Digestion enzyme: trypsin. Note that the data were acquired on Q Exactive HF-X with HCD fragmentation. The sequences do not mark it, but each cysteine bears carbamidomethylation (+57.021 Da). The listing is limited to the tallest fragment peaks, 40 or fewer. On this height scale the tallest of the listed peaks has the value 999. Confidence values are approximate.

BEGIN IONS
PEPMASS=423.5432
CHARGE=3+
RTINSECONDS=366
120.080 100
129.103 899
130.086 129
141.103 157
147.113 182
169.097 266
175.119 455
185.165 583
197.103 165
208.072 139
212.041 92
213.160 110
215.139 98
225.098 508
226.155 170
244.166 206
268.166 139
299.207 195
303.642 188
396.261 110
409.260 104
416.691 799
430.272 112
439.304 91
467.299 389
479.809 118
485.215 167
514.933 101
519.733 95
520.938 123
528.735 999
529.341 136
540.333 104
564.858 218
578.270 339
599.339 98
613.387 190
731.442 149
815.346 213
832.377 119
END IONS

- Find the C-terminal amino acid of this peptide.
  R = arginine.

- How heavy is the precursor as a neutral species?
  The calculation (m/z − 1.00728) × 3 returns 1267.608 Da.

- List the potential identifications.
  * LVSHPECRDR, 99%

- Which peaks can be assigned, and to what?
  175.119 = y1 | 185.165 = a2 | 197.103 = internal-SH-CO | 213.160 = b2 | 225.098 = internal-SH | 303.642 = y4²⁺ | 416.691 = y6²⁺ | 485.215 = y7²⁺ | 519.733 = y8-H2O²⁺ | 528.735 = y8²⁺ | 578.270 = y9²⁺ | 815.346 = y6-NH3 | 832.377 = y6

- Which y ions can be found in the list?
  y1, y4, y6, y7, y8 and y9.

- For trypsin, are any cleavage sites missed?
  1 altogether: after R8.